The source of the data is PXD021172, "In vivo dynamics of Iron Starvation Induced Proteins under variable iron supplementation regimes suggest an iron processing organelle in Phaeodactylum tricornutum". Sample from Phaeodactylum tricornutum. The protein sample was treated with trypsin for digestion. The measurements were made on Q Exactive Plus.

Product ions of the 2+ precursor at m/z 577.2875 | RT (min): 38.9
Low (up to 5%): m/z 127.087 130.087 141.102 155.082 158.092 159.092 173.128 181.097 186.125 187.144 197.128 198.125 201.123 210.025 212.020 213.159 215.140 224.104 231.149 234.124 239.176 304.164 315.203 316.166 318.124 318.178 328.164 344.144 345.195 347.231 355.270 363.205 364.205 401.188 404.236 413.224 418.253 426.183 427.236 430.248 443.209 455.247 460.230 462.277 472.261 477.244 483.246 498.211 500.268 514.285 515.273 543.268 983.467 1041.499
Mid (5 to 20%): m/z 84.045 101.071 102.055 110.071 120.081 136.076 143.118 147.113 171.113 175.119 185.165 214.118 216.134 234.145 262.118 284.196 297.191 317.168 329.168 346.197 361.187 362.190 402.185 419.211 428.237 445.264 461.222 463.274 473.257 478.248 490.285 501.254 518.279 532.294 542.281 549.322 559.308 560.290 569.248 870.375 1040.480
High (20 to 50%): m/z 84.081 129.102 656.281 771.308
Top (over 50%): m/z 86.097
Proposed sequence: LGLVDSAYC[Carbamidomethyl]R (99%)
PTMs: carbamidomethylation on C9 | Formula: C49H80N14O16S | Theoretical neutral mass: 1152.5597 Da | Mass error: +0.6 ppm | Intensity explained: 33% | Backbone bonds with an ion: 8 of 9 | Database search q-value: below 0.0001 | Residues whose order the peaks leave open: Y8-C9
Matched peaks: 86.097 -> imm. L/I, 136.076 -> imm. Y, 143.118 -> a2, 158.092 -> y1-NH3, 171.113 -> b2, 175.119 -> y1, 284.196 -> b3, 318.124 -> y2-NH3, 498.211 -> y3, 569.248 -> y4, 656.281 -> y5, 771.308 -> y6, 870.375 -> y7, 983.467 -> y8, 1040.480 -> y9